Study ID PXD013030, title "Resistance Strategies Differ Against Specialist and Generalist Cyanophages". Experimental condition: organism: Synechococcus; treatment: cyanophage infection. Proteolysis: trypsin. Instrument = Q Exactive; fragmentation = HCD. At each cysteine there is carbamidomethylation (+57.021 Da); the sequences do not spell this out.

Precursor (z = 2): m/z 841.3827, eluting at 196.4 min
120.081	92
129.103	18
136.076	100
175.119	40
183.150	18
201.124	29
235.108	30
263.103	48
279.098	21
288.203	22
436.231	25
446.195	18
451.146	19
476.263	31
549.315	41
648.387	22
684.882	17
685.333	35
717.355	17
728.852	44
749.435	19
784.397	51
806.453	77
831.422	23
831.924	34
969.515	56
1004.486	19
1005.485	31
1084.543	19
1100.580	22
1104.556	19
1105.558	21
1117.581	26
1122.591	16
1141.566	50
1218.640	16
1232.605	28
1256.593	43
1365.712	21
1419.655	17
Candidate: FDYDGDYGTVLNRF
Certainty: secure, 99%
Close rivals: none
Calculated mass: 1680.7420 Da
Error: +5.3 ppm
Bond coverage: 10 of 13
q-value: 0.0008
Observed mass: 1680.751 Da
Termini: one end was not made by the enzyme
Stretches of unproven order: F1-D2, N12-F14
Peak identities:
120.081	92 imm(F)
129.103	18 unknown
136.076	100 imm(Y)
175.119	40 unknown
183.150	18 unknown
201.124	29 internal TV
235.108	30 a2
263.103	48 b2
279.098	21 internal DY
288.203	22 unknown
436.231	25 y3
446.195	18 unknown
451.146	19 internal DYDG
476.263	31 unknown
549.315	41 y4
648.387	22 y5
684.882	17 unknown
685.333	35 unknown
717.355	17 unknown
728.852	44 unknown
749.435	19 y6
784.397	51 unknown
806.453	77 y7
831.422	23 unknown
831.924	34 unknown
969.515	56 y8
1004.486	19 unknown
1005.485	31 unknown
1084.543	19 y9
1100.580	22 unknown
1104.556	19 unknown
1105.558	21 unknown
1117.581	26 unknown
1122.591	16 unknown
1141.566	50 y10
1218.640	16 unknown
1232.605	28 unknown
1256.593	43 y11
1365.712	21 unknown
1419.655	17 y12